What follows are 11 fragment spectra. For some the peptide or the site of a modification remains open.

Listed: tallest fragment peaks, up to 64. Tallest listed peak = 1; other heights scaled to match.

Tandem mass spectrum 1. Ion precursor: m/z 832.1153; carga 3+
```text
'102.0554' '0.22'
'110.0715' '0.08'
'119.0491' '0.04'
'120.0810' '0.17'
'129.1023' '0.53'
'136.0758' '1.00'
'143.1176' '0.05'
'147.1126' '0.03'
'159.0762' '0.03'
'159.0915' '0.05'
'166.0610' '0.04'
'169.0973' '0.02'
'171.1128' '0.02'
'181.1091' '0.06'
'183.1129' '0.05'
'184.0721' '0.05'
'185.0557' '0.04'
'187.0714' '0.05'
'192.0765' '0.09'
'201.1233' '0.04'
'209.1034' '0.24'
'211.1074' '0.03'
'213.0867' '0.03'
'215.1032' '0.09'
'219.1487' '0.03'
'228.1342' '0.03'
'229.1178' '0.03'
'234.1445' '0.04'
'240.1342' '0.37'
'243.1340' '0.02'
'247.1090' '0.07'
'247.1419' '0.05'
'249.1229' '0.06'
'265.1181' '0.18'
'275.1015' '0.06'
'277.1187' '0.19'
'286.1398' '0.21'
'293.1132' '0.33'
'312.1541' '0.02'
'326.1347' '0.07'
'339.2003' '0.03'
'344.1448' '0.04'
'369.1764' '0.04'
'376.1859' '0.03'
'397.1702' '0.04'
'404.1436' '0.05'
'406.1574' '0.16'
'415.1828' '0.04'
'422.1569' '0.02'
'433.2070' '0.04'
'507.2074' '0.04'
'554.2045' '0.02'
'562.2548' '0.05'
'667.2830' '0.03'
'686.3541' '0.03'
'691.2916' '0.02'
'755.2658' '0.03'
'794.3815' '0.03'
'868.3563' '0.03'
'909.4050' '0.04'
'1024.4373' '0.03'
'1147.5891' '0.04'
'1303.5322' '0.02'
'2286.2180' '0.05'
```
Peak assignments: -
First choice: no peptide assigned

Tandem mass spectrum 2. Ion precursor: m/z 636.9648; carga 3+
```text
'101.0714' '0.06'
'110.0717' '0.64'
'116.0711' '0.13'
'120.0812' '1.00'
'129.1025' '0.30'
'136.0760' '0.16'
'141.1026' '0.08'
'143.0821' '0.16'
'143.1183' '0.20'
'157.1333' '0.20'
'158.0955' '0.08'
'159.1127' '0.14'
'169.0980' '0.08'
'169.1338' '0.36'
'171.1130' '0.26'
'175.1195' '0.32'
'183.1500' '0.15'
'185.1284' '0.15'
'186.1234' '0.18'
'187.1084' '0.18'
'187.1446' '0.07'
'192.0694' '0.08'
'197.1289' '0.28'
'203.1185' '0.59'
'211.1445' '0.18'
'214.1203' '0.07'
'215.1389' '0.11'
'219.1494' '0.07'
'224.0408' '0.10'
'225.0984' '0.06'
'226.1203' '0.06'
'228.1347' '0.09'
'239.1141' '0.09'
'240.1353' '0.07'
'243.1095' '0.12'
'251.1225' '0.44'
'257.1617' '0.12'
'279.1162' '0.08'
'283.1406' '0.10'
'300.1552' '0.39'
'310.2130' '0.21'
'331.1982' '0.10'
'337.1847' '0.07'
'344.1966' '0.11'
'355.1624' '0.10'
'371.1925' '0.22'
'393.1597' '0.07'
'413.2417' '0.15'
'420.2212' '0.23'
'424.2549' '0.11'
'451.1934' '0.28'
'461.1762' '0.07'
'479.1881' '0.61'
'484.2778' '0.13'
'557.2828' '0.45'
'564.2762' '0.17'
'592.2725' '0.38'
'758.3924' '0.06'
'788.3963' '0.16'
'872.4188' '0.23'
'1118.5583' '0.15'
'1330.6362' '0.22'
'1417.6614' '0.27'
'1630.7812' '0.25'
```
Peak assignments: 175.1195 = y1+ +R; 1330.6362 = y11+; 1417.6614 = y12+ +S; 1630.7812 = y14+ +NV; 279.1162 = b2+ +FM; 393.1597 = b3+ +N; 158.0955 = y1-NH3+; 251.1225 = a2+; 120.0812 = immonium F
First choice: FMNVSPAN(deam)PGWFNRDR (speculative) or FMNVSPANPGWFN(deam)RDR (speculative)

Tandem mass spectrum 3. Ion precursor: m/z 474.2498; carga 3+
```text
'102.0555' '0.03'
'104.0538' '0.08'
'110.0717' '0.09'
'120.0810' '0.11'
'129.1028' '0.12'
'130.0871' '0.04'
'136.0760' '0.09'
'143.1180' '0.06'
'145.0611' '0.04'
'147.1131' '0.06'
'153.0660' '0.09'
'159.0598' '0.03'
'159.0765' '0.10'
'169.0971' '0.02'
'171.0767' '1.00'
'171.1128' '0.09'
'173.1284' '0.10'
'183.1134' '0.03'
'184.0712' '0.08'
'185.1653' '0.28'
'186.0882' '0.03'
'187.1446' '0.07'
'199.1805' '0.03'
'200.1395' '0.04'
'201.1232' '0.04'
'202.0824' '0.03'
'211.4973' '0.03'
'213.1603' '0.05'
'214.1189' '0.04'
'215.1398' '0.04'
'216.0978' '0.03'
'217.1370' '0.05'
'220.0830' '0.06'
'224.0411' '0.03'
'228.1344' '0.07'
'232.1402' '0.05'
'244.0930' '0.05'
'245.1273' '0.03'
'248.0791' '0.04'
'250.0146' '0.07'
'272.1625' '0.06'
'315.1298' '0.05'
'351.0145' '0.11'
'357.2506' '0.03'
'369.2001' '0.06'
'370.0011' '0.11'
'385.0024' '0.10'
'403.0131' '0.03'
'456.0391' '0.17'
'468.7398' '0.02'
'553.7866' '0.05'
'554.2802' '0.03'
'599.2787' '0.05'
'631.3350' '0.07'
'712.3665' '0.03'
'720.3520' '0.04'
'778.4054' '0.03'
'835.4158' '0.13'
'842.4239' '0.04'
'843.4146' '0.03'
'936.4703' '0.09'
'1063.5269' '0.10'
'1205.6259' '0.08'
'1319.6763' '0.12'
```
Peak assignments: 232.1402 = y2+ +GR; 369.2001 = y3+ +H; 631.3350 = y5+ +VY; 778.4054 = y6+ +F; 835.4158 = y7+ +G; 936.4703 = y8+ +T; 468.7398 = y8++; 213.1603 = b2+ +VL; 185.1653 = a2+; 184.0712 = internal GSG-H2O; 202.0824 = internal GSG; 216.0978 = internal SGA; 110.0717 = immonium H; 120.0810 = immonium F; 136.0760 = immonium Y
First choice: VLGSGATGFVYHGR (good)
PTMs: none; Elemental formula: C64H97N19O18; From protein: Uncharacterized acyl--CoA ligase YtcI (ytcI, C0SPB0); Taxon: Bacillus subtilis; Peptide ends: one end was not made by the enzyme

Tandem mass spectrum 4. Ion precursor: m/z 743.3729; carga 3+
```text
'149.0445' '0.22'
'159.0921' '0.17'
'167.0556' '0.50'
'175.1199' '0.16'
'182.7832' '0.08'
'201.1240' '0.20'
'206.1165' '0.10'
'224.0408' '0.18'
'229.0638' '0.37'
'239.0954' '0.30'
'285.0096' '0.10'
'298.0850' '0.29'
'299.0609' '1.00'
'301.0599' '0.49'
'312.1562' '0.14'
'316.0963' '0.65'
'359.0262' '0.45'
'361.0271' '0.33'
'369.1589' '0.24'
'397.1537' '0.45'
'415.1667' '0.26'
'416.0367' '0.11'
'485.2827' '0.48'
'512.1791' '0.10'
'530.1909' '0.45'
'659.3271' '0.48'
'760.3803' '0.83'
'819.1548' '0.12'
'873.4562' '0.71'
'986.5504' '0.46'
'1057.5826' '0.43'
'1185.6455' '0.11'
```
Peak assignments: 175.1199 = y1+ +R; 485.2827 = y4+ +PNV; 659.3271 = y5+ +C[+71.0371]; 760.3803 = y6+ +T; 873.4562 = y7+ +L; 986.5504 = y8+ +L; 1057.5826 = y9+ +A; 1185.6455 = y10+ +Q; 229.0638 = b2+ +MN[-17.0265]; 316.0963 = b3+ +S; 415.1667 = b4+ +V; 530.1909 = b5+ +D; 298.0850 = b3-H2O+; 397.1537 = b4-H2O+; 512.1791 = b5-H2O+
First choice: MN[-17.0265]SVDLTADLQALLTC[+71.0371]PNVR (speculative)

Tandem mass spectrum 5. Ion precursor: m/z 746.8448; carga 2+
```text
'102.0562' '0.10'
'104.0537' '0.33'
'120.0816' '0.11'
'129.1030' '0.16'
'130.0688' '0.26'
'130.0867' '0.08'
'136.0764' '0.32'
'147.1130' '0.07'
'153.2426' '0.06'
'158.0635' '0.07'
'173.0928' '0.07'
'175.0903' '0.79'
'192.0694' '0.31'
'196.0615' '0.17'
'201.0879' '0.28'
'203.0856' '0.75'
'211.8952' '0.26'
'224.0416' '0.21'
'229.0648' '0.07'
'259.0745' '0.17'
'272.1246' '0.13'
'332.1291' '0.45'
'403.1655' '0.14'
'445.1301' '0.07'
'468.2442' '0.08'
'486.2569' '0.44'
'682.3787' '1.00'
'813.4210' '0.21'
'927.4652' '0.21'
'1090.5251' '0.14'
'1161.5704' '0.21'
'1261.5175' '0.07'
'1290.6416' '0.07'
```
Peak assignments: 147.1130 = y1+ +K; 486.2569 = y4+ +EN(-nh3)I; 682.3787 = y6+ +PV; 813.4210 = y7+ +M; 927.4652 = y8+ +N; 1090.5251 = y9+ +Y; 1161.5704 = y10+ +A; 203.0856 = b2+ +MA; 332.1291 = b3+ +E; 403.1655 = b4+ +A; 129.1030 = y1-H2O+; 130.0867 = y1-NH3+; 468.2442 = y4-H2O+; 175.0903 = a2+; 173.0928 = internal AE-CO; 201.0879 = internal AE; 272.1246 = internal AEA; 102.0562 = immonium E; 104.0537 = immonium M; 136.0764 = immonium Y
First choice: MAEAYNMPVEN(-nh3)IK (fair)

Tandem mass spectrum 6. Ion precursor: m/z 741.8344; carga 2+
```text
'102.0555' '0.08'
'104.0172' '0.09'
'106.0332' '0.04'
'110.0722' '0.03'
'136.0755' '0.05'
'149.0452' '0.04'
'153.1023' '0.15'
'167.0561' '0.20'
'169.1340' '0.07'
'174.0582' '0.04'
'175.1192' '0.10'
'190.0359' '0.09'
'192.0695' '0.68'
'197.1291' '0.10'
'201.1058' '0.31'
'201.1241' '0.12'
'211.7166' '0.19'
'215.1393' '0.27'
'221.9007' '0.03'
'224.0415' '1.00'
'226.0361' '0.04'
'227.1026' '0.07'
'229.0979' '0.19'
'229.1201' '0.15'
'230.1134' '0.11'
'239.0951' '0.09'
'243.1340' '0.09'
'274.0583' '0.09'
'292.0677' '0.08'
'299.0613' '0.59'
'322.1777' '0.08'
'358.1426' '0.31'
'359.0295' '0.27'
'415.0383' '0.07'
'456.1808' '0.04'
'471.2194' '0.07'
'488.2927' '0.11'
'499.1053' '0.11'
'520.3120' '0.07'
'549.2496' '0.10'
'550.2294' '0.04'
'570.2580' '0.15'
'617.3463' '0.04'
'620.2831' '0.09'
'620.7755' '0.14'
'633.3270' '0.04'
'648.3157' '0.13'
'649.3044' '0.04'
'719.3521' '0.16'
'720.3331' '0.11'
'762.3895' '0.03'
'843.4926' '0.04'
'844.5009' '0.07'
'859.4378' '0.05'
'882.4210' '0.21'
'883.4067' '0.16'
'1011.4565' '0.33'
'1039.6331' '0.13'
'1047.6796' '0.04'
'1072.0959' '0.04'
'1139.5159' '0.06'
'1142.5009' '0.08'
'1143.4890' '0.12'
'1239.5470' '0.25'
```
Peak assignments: 175.1192 = y1+ +R; 549.2496 = y4+ +EMN; 648.3157 = y5+ +V; 719.3521 = y6+ +A; 882.4210 = y7+ +Y; 1011.4565 = y8+ +E; 1142.5009 = y9+ +M; 1239.5470 = y10+ +P; 620.2831 = y10++; 243.1340 = b2+ +EL; 322.1777 = b3-H2O+; 102.0555 = a1+; 215.1393 = a2+; 358.1426 = internal PME; 136.0755 = immonium Y
First choice: ELPMEYAVEMNR at M+1 (fair)

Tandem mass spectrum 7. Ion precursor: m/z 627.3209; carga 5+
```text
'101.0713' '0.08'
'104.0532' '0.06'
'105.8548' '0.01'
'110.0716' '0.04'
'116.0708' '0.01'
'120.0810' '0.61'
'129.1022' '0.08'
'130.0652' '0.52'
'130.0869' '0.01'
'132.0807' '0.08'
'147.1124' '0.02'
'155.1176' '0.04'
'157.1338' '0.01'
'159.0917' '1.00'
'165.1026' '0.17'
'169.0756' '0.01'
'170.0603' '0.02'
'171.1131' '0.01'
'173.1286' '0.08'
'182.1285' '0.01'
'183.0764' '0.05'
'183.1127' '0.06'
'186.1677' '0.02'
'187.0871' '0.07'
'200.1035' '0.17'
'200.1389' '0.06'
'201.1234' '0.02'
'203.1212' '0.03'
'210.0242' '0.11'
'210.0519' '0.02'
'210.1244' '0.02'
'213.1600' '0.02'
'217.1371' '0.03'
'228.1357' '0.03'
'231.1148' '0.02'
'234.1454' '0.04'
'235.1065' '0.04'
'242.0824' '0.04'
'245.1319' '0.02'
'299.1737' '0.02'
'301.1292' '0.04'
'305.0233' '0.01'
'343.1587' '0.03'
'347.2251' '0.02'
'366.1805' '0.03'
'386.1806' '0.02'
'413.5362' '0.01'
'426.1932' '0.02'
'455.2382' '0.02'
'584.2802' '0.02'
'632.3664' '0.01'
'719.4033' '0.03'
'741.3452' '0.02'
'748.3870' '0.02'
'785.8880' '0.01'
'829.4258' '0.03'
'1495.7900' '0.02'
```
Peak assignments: 147.1124 = y1+ +K; 234.1454 = y2+ +S; 347.2251 = y3+ +L; 632.3664 = y6+ +GID; 1495.7900 = y13+; 748.3870 = y13++; 171.1131 = b2+ +LG; 228.1357 = b3+ +G; 343.1587 = b4+ +D; 129.1022 = y1-H2O+; 130.0869 = y1-NH3+; 210.1244 = b3-H2O+; 200.1389 = a3+; 366.1805 = internal IDH; 101.0713 = immonium Q; 110.0716 = immonium H; 120.0810 = immonium F
First choice: LGGDDFDQVIIDHLVSEFKKEN(deam)GIDLSK (good)
PTMs: deamidation on N22; Elemental formula: C139H218N34O48; From protein: Chaperone protein DnaK (dnaK, P17820); Taxon: Bacillus subtilis

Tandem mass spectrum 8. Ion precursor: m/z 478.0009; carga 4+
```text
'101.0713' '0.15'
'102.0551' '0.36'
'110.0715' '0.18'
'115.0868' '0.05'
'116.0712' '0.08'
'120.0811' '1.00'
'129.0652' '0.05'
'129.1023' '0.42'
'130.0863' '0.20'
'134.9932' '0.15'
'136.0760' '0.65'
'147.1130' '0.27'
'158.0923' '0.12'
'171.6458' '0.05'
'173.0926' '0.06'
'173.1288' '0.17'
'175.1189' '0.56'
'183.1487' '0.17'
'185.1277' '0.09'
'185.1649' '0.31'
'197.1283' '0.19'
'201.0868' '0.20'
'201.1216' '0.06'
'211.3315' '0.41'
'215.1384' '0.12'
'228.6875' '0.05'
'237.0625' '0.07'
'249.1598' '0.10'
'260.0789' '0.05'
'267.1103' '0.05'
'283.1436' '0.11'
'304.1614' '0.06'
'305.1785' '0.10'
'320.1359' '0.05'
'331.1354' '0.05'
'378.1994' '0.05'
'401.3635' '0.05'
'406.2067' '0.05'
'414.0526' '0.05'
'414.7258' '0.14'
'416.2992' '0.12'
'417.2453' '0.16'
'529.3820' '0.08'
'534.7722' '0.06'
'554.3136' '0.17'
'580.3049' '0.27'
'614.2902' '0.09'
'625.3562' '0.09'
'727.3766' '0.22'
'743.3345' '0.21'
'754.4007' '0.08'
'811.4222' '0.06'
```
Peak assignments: 175.1189 = y1+ +R; 304.1614 = y2+ +E; 417.2453 = y3+ +L; 580.3049 = y4+ +Y; 727.3766 = y5+ +F; 554.3136 = b4+; 625.3562 = b5+ +A; 754.4007 = b6+ +E; 811.4222 = b7+ +G; 534.7722 = b9++ +QE; 158.0923 = y1-NH3+; 173.0926 = internal AE-CO; 185.1277 = internal LA; 201.0868 = internal AE; 101.0713 = immonium Q; 102.0551 = immonium E; 110.0715 = immonium H; 120.0811 = immonium F; 136.0760 = immonium Y
First choice: RFHLAEGQELFYLER at M+1 (firm)
PTMs: none; Elemental formula: C88H130N24O24; From protein: Uncharacterized HTH-type transcriptional regulator YmfC (ymfC, O31761); Taxon: Bacillus subtilis

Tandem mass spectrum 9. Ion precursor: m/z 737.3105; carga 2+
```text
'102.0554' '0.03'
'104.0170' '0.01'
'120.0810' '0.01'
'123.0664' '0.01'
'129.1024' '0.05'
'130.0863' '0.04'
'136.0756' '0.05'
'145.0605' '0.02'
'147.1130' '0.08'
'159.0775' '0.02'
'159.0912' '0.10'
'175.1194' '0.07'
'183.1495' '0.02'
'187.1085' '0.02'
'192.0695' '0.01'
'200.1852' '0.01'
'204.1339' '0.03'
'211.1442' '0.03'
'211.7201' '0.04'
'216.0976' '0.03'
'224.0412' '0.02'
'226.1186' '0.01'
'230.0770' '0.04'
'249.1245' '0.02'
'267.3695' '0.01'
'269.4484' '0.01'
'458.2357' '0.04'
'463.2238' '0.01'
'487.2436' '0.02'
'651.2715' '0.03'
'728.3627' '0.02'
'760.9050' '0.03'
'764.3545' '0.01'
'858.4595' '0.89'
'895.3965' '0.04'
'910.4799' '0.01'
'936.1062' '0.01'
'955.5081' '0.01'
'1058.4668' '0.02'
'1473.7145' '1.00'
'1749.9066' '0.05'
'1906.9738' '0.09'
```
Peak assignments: 175.1194 = y1+ +R; 651.2715 = y5+; 764.3545 = y6+ +L; 895.3965 = y7+ +M; 1058.4668 = y8+ +Y; 230.0770 = b2+ +DN; 102.0554 = immonium E; 136.0756 = immonium Y; 159.0912 = immonium W
First choice: DNWYMLSMEER (good)
PTMs: none; Elemental formula: C63H92N16O21S2; From protein: Coproheme decarboxylase (chdC, P39645); Taxon: Bacillus subtilis; Peptide ends: one end was not made by the enzyme

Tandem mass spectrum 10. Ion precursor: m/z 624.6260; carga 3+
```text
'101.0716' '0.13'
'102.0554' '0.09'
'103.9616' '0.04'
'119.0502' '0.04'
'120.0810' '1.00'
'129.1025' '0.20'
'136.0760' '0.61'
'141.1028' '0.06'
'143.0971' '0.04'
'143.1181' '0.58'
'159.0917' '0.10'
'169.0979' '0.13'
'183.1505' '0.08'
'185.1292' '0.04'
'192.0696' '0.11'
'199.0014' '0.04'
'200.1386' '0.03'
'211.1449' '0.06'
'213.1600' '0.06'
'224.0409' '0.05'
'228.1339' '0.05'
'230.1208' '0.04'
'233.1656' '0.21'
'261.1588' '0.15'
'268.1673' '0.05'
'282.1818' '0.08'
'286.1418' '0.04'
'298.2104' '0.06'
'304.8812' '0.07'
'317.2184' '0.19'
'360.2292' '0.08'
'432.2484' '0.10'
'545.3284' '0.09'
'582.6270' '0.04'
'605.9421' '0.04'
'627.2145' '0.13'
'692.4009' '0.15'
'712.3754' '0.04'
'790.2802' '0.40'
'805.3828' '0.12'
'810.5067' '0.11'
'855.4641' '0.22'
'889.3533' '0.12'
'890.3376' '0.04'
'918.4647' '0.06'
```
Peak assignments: 317.2184 = y3+ +GLK; 432.2484 = y4+ +D; 545.3284 = y5+ +L; 692.4009 = y6+ +F; 855.4641 = y7+ +Y; 627.2145 = b6+; 790.2802 = b7+ +Y; 889.3533 = b8+ +V; 129.1025 = y1-H2O+; 143.1181 = a2+; 200.1386 = internal VQ-CO; 228.1339 = internal VQ; 233.1656 = internal FL-CO; 261.1588 = internal FL; 286.1418 = internal LDG; 101.0716 = immonium Q; 102.0554 = immonium E; 120.0810 = immonium F; 136.0760 = immonium Y
First choice: GISSEEYVQYFLDGLK + an aluminium ion in place of three protons (+23.958 Da) (site open) (good)
From protein: Uncharacterized oxidoreductase DltE (dltE, P39577); Taxon: Bacillus subtilis

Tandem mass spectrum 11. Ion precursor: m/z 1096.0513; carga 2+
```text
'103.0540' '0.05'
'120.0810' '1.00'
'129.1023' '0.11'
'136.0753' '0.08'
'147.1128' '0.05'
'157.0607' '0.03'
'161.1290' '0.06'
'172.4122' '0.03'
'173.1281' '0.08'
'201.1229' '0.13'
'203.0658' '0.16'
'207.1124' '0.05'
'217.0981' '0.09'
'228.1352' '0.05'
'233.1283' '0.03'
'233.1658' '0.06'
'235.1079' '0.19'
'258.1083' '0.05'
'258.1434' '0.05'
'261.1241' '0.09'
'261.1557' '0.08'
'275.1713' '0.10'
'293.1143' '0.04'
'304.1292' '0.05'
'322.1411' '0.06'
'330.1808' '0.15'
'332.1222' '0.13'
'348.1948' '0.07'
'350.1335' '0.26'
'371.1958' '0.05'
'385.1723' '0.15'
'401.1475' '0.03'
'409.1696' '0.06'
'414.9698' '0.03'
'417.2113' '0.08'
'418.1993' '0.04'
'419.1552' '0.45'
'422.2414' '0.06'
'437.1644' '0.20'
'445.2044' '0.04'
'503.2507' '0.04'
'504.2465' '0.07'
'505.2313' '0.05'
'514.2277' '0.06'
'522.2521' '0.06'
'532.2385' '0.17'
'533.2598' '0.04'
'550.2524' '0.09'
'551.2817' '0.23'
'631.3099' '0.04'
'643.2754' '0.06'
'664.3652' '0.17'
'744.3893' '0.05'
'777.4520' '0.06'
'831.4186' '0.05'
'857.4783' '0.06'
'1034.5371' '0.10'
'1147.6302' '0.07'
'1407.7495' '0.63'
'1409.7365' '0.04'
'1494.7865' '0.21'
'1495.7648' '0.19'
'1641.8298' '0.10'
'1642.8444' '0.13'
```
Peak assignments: -
First choice: unidentified

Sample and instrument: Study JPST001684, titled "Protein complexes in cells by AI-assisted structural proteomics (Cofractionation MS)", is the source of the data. The sample is from Bacillus subtilis subsp. subtilis str. 168. Enzyme: trypsin. The experiment used Q Exactive as its mass spectrometer.